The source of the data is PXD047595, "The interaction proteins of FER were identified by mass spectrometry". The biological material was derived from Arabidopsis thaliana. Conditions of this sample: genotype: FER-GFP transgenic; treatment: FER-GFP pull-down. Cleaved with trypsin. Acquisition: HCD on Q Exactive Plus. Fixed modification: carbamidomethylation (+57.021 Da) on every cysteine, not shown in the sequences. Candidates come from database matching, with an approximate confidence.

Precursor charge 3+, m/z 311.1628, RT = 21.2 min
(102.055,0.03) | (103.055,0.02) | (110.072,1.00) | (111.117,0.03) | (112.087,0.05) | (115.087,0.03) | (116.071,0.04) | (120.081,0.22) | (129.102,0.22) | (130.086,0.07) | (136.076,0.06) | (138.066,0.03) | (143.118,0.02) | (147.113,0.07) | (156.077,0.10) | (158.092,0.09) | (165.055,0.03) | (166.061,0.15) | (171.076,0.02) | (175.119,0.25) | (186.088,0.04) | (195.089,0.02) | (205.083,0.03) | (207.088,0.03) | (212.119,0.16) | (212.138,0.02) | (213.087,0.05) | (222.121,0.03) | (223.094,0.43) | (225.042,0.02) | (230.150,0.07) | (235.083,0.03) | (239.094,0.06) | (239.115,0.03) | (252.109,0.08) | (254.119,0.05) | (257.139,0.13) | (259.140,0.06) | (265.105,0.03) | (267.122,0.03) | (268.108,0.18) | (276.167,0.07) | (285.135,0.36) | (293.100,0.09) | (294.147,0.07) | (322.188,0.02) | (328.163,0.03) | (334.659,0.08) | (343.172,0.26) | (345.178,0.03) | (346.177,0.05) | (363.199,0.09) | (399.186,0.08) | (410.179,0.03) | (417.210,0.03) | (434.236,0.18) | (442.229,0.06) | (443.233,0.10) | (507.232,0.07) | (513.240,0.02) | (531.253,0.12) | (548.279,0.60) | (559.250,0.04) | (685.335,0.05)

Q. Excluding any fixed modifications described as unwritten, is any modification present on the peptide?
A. Negative.

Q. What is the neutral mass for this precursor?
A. 930.467 Da, the result of (m/z minus 1.00728) times 3.

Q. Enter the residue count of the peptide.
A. 8 residues long.

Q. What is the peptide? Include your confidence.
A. {"VFHNASTR": "99%"}

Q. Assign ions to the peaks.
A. immonium H = 110.072, immonium R-NH3 = 112.087, immonium F = 120.081, y1-NH3 = 158.092, y1 = 175.119, internal NA = 186.088, internal HN = 252.109, internal FH-CO = 257.139, y2-NH3 = 259.140, y2 = 276.167, internal FH = 285.135, y6-NH3++ = 334.659, y6++ = 343.172, y3 = 363.199, internal HNAS = 410.179, y4-NH3 = 417.210, y4 = 434.236, y5-NH3 = 531.253, y5 = 548.279, y6 = 685.335

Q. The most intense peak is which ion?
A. m/z 110.072 corresponds to immonium H, i.e. the immonium ion of histidine.

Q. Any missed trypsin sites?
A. No, none.

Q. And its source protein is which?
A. Delta-1-pyrroline-5-carboxylate synthase A (P5CSA, P54887), residues 648 to 655; number of other genes with the same peptide: 6.